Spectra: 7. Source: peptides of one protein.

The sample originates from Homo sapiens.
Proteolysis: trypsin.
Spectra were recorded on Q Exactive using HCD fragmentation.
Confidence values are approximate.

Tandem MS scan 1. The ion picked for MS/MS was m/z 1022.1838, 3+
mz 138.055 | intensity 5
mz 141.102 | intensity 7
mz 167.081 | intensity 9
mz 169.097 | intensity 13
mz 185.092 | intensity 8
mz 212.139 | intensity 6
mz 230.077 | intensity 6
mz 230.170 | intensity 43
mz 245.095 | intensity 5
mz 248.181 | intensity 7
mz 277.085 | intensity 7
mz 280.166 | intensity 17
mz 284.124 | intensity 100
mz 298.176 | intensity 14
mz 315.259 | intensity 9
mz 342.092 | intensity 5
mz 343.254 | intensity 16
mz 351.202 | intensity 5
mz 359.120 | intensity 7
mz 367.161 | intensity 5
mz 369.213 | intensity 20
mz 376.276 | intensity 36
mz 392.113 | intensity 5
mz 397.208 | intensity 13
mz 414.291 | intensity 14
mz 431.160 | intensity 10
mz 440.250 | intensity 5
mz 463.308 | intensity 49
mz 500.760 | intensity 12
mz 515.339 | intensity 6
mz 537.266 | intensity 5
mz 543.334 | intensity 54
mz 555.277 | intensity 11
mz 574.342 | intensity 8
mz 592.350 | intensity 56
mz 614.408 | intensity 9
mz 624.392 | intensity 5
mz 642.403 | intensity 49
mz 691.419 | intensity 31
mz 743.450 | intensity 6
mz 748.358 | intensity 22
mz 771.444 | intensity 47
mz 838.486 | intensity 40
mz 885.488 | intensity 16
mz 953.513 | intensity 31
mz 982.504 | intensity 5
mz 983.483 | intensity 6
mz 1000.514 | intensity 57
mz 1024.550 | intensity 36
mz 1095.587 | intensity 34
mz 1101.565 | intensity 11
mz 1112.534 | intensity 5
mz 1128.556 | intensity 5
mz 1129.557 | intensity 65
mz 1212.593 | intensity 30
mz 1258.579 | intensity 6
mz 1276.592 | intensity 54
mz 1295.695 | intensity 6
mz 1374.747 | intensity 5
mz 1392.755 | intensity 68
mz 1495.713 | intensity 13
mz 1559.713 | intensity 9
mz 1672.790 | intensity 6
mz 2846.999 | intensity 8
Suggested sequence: [+229.1629]-IAEVENDEM[+15.9949]PADLPSLAADFVESK[+229.1629]
Probability: 0.99
Fragment ions:
- 141.102: internal-PA-CO
- 167.081: internal-PS-H2O
- 169.097: internal-PA
- 185.092: internal-PS
- 230.077: internal-ND
- 230.170: tag ion
- 245.095: internal-M[+15.9949]P
- 277.085: internal-EM[+15.9949]
- 280.166: internal-LPS-H2O
- 284.124: internal-PAD
- 298.176: internal-LPS
- 315.259: a1
- 343.254: b1
- 359.120: internal-END
- 369.213: internal-PSLA
- 376.276: y1
- 392.113: internal-DEM[+15.9949]
- 397.208: internal-PADL
- 414.291: b2
- 431.160: internal-M[+15.9949]PAD
- 440.250: internal-PSLAA
- 463.308: y2
- 515.339: a3
- 543.334: b3
- 555.277: internal-PSLAAD
- 574.342: y3-H2O
- 592.350: y3
- 614.408: a4
- 624.392: b4-H2O
- 642.403: b4
- 691.419: y4
- 743.450: a5
- 771.444: b5
- 838.486: y5
- 885.488: b6
- 953.513: y6
- 982.504: b7-H2O
- 983.483: b7-NH3
- 1000.514: b7
- 1024.550: y7
- 1095.587: y8
- 1101.565: a8
- 1112.534: b8-NH3
- 1129.557: b8
- 1212.593: b9-CH4SO
- 1258.579: b9-H2O
- 1276.592: b9
- 1295.695: y10
- 1374.747: y11-H2O
- 1392.755: y11
- 1495.713: b12-CH4SO
- 1559.713: b12
- 1672.790: b13

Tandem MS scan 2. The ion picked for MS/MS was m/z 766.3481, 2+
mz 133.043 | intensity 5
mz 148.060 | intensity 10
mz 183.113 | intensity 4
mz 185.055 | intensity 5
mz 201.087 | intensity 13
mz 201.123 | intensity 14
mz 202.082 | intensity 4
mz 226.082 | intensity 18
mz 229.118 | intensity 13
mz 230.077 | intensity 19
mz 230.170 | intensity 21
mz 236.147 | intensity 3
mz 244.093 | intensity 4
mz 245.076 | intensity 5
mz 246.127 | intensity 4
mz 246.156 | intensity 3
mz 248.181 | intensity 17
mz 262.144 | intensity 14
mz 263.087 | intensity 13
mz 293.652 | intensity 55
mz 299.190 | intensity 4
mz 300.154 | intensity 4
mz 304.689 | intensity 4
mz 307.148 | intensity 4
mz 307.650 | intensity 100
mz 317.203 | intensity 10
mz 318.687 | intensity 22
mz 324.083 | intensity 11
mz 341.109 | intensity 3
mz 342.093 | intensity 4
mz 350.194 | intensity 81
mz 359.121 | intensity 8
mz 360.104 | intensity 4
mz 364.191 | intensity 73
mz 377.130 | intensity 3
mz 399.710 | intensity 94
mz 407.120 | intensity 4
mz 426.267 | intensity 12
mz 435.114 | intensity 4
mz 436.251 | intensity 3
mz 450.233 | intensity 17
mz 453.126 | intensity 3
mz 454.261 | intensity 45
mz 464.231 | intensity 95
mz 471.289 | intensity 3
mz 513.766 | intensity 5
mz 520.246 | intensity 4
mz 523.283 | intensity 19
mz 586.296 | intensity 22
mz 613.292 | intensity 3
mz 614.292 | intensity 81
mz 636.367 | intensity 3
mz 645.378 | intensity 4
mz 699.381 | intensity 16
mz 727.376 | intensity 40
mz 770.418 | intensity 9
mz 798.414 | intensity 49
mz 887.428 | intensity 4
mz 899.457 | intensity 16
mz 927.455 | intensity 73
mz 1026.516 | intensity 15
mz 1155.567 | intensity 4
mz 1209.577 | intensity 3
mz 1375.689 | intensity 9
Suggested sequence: [+229.1629]-SHC[+57.0215]IAEVENDE
Probability: 0.99
Fragment ions:
- 133.043: C(cam) immonium
- 148.060: y1
- 201.087: internal-AE
- 201.123: internal-EV-CO
- 202.082: internal-ND-CO
- 226.082: internal-EN-H2O
- 229.118: internal-EV
- 230.077: internal-ND
- 230.170: tag ion
- 244.093: internal-EN
- 245.076: y2-H2O
- 263.087: y2
- 300.154: internal-AEV
- 317.203: b1
- 359.121: y3-H2O
- 360.104: y3-NH3
- 377.130: y3
- 399.710: b5++
- 426.267: a2
- 436.251: b2-H2O
- 454.261: b2
- 464.231: b6++
- 513.766: b7++
- 586.296: a3
- 614.292: b3
- 699.381: a4
- 727.376: b4
- 770.418: a5
- 798.414: b5
- 899.457: a6
- 927.455: b6
- 1026.516: b7
- 1155.567: b8

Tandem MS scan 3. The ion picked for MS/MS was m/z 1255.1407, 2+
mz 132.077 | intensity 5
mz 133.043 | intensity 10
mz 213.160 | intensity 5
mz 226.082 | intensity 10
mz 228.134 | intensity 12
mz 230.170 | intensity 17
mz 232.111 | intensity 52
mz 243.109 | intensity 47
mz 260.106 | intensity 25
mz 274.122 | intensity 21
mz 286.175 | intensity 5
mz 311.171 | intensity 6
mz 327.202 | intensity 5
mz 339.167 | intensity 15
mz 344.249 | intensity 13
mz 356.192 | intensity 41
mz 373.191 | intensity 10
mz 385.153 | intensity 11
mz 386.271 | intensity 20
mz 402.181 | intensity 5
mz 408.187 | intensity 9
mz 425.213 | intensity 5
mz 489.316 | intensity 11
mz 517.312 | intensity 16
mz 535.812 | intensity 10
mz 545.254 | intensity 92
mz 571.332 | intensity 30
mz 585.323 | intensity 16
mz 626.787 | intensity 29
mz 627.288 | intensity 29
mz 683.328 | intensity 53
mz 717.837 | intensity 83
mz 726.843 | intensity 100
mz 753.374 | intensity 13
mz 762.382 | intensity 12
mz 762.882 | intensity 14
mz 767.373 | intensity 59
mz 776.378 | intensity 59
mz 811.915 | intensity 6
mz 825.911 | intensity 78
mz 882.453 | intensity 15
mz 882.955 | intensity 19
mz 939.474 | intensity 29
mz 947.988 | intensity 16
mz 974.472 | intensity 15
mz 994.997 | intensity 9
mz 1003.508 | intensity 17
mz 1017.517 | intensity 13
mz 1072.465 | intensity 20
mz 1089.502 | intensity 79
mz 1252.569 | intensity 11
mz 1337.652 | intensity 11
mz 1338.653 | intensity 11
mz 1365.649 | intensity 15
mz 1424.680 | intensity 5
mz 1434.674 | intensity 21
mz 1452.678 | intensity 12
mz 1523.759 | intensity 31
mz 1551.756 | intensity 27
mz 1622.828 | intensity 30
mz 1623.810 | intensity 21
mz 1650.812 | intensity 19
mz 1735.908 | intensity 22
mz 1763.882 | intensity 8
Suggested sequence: [+229.1629]-RMPC[+57.0215]AEDYLSVVLNQLC[+57.0215]VL
Probability: 0.99
Fragment ions:
- 133.043: C(cam) immonium
- 213.160: y2-H2O
- 228.134: internal-LN
- 230.170: tag ion
- 232.111: internal-C[+57.0215]V-CO
- 243.109: internal-NQ
- 260.106: internal-C[+57.0215]V
- 274.122: internal-LC[+57.0215]
- 286.175: internal-SVV
- 327.202: internal-VLN
- 356.192: internal-LNQ
- 373.191: y3-H2O
- 386.271: b1
- 402.181: internal-QLC[+57.0215]
- 489.316: a2
- 517.312: b2
- 683.328: b9++
- 717.837: b10-H2O++
- 726.843: b10++
- 767.373: b11-H2O++
- 776.378: b11++
- 825.911: b12++
- 882.453: b13++
- 882.955: b13++ 13C
- 939.474: b14++
- 974.472: b6
- 994.997: b15-NH3++
- 1003.508: b15++
- 1072.465: b7-NH3
- 1089.502: b7
- 1252.569: b8
- 1337.652: a9
- 1338.653: a9 13C
- 1365.649: b9
- 1424.680: a10
- 1434.674: b10-H2O
- 1452.678: b10
- 1523.759: a11
- 1551.756: b11
- 1622.828: a12
- 1650.812: b12

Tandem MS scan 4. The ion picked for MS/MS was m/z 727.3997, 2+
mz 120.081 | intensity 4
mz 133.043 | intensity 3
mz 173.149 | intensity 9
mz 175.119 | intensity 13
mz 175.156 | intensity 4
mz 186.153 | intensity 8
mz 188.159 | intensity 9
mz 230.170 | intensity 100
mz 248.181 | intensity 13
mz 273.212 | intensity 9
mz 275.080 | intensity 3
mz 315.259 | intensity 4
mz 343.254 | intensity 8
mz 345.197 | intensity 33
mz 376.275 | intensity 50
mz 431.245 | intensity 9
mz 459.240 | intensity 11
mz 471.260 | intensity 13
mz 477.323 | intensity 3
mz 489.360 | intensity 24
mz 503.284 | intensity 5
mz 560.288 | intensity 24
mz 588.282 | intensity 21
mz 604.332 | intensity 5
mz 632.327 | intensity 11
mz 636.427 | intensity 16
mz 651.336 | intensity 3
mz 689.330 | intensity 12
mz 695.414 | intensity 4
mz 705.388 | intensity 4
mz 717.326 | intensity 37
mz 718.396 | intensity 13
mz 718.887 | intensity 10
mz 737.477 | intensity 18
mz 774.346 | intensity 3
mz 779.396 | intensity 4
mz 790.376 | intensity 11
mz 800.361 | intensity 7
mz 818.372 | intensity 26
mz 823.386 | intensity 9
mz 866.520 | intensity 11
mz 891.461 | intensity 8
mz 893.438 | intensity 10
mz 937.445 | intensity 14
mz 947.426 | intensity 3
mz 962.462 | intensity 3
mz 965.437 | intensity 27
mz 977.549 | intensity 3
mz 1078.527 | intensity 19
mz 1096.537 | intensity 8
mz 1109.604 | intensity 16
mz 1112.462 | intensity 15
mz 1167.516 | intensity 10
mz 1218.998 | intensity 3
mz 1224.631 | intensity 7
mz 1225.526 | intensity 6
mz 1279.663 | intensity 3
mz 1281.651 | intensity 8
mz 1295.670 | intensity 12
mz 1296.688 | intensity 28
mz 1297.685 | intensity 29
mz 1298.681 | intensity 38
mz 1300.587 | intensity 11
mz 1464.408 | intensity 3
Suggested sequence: [+229.1629]-DNEETFLK[+229.1629]
Probability: 0.99
Fragment ions:
- 120.081: F immonium
- 230.170: tag ion
- 345.197: b1
- 376.275: y1
- 431.245: a2
- 459.240: b2
- 489.360: y2
- 560.288: a3
- 588.282: b3
- 636.427: y3
- 689.330: a4
- 717.326: b4
- 718.396: prec-H2O++
- 718.887: prec-NH3++
- 737.477: y4
- 790.376: a5
- 800.361: b5-H2O
- 818.372: b5
- 866.520: y5
- 937.445: a6
- 947.426: b6-H2O
- 965.437: b6
- 977.549: y6-H2O
- 1078.527: b7
- 1109.604: y7

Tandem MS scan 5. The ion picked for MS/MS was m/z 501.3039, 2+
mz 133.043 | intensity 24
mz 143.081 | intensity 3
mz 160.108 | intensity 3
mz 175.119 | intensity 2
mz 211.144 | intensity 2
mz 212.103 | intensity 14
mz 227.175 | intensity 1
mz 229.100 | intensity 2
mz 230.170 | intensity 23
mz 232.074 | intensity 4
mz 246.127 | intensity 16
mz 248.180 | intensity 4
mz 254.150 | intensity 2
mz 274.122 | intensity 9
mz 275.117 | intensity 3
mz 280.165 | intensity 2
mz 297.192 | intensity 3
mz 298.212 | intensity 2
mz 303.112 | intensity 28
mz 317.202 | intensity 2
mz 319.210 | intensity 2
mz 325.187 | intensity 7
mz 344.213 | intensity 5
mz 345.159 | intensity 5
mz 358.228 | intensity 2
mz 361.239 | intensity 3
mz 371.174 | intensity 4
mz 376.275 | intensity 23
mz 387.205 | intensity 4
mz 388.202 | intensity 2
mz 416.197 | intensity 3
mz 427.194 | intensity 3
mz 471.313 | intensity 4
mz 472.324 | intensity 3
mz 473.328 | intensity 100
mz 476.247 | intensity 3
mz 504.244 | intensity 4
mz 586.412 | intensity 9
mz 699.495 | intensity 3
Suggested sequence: AAC[+57.0215]LLPK[+229.1629]
Probability: 0.95
Fragment ions:
- 133.043: C(cam) immonium
- 143.081: b2
- 211.144: internal-LP
- 227.175: internal-LL
- 230.170: tag ion
- 232.074: internal-AC[+57.0215]
- 246.127: internal-C[+57.0215]L-CO
- 274.122: internal-C[+57.0215]L
- 275.117: a3
- 303.112: b3
- 345.159: internal-AC[+57.0215]L
- 376.275: y1
- 387.205: internal-C[+57.0215]LL
- 388.202: a4
- 416.197: b4
- 473.328: y2
- 586.412: y3
- 699.495: y4

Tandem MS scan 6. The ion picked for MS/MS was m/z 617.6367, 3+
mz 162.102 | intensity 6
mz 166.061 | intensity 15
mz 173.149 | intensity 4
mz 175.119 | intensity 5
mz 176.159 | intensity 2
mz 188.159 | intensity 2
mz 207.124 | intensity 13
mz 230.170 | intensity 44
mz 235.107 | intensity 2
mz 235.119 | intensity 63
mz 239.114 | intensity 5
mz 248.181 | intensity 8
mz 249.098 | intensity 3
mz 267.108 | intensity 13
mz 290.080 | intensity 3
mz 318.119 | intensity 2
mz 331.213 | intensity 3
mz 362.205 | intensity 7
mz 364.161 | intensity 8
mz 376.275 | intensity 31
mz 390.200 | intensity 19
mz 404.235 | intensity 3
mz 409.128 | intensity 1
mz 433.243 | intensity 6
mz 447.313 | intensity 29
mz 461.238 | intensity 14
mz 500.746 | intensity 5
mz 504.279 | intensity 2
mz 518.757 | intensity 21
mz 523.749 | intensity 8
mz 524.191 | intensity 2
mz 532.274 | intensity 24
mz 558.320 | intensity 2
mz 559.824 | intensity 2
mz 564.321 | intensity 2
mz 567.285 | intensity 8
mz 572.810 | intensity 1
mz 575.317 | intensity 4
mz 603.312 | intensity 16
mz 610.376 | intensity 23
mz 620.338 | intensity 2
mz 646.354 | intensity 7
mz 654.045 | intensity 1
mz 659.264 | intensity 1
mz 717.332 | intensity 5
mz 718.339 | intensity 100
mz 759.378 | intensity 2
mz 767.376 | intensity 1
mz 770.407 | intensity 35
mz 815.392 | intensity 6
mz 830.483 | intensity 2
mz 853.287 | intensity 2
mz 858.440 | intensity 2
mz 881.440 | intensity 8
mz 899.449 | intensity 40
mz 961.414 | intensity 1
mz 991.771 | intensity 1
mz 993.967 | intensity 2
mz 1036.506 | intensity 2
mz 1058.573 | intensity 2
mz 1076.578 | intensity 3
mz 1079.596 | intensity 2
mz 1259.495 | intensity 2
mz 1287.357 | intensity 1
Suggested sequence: [+229.1629]-C[+57.0215]AAADPHEC[+57.0215]YAK[+229.1629]
Probability: 0.99
Fragment ions:
- 207.124: internal-PH-CO
- 230.170: tag ion
- 235.107: internal-YA
- 235.119: internal-PH
- 239.114: internal-HE-CO
- 249.098: internal-HE-H2O
- 267.108: internal-HE
- 290.080: internal-EC[+57.0215]
- 362.205: a1
- 364.161: internal-PHE
- 376.275: y1
- 390.200: b1
- 433.243: a2
- 447.313: y2
- 461.238: b2
- 504.279: a3
- 518.757: y6++
- 524.191: internal-PHEC[+57.0215]
- 532.274: b3
- 567.285: y7++
- 575.317: a4
- 603.312: b4
- 610.376: y3
- 718.339: b5
- 770.407: y4
- 815.392: b6
- 881.440: y5-H2O
- 899.449: y5
- 1036.506: y6

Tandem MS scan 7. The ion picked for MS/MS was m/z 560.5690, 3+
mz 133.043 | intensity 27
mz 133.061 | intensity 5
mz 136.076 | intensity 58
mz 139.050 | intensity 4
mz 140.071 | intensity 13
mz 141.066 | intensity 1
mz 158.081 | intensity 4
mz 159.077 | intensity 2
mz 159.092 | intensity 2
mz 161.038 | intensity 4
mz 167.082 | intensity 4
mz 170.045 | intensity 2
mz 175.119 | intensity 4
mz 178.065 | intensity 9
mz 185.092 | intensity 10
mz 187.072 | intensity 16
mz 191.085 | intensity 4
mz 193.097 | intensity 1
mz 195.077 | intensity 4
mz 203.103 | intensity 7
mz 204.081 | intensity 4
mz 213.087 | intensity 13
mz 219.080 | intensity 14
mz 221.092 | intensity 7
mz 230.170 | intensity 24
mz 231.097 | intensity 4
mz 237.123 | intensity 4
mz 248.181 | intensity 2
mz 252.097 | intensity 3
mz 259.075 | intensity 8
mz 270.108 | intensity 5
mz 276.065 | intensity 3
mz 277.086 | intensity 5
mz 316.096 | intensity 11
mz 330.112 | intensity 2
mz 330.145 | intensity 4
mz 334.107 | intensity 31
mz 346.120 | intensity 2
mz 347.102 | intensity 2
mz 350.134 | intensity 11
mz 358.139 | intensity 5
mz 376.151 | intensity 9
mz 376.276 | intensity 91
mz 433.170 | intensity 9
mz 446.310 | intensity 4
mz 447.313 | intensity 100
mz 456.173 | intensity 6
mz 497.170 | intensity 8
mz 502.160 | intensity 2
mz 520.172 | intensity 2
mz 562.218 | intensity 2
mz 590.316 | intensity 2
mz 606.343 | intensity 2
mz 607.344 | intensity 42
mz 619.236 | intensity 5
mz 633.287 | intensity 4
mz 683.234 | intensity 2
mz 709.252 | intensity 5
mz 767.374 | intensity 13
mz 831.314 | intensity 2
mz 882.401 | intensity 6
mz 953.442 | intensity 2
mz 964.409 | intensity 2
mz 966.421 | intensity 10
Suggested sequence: ETYGEM[+15.9949]ADC[+57.0215]C[+57.0215]AK[+229.1629]
Probability: 0.99
Fragment ions:
- 133.043: C(cam) immonium
- 136.076: Y immonium
- 159.077: internal-GE-CO
- 187.072: internal-GE
- 191.085: internal-M[+15.9949]A-CO
- 193.097: internal-YG-CO
- 203.103: a2
- 213.087: b2-H2O
- 219.080: internal-M[+15.9949]A
- 221.092: internal-YG
- 230.170: tag ion
- 231.097: b2
- 259.075: internal-EM[+15.9949]-H2O
- 276.065: internal-DC[+57.0215]
- 277.086: internal-EM[+15.9949]
- 316.096: internal-GEM[+15.9949]-H2O
- 334.107: internal-GEM[+15.9949]
- 347.102: internal-ADC[+57.0215]
- 350.134: internal-YGE
- 376.151: b3-H2O
- 376.276: y1
- 433.170: b4-H2O
- 447.313: y2
- 497.170: internal-YGEM[+15.9949]
- 562.218: b5-H2O
- 590.316: y3-NH3
- 607.344: y3
- 709.252: b6-H2O
- 767.374: y4
- 882.401: y5
- 953.442: y6

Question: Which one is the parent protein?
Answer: Albumin (ALB, P02768).

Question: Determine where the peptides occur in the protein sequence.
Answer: ETYGEMADCCAK (106-117), DNEETFLK (153-160), AACLLPK (199-205), SHCIAEVENDE (311-321), IAEVENDEMPADLPSLAADFVESK (314-337), CAAADPHECYAK (385-396), RMPCAEDYLSVVLNQLCVL (469-487).

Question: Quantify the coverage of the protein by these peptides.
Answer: Residue count: 85 covered of 609 total (14%).